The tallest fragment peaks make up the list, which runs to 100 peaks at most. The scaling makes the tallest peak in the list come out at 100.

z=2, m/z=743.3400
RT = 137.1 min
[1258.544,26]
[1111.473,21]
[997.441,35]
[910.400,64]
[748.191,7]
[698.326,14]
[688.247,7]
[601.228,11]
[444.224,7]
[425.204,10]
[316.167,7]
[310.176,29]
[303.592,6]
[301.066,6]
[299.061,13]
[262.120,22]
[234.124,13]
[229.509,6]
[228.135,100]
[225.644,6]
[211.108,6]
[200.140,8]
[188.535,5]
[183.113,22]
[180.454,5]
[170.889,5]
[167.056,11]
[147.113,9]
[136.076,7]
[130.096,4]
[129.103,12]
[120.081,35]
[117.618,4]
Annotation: 147.113 y1, 310.176 y2, 425.204 y3, 698.326 y5, 910.400 y7, 997.441 y8, 1111.473 y9, 1258.544 y10, 228.135 b2, 129.103 y1-H2O, 211.108 b2-NH3, 200.140 a2, 234.124 internal NF-CO, 262.120 internal NF, 601.228 internal PDC[Carbamidomethyl]LD, 120.081 imm F, 136.076 imm Y
Top candidate: LNFNSPDC[Carbamidomethyl]LDYK
Estimated confidence: 0.99
Theoretical neutral mass: 1484.6606 Da
Taxon: Homo sapiens
Measured neutral mass: 1484.665 Da
Residues whose order the peaks leave open: L1-N2, P6-D7, C8-L9

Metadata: Species sampled: Homo sapiens. Sample details: strain: HEK293T; material: cells; method: Q Exactive, data-dependent MS/MS. Proteolytic enzyme: trypsin. For these spectra the fragmentation method was HCD.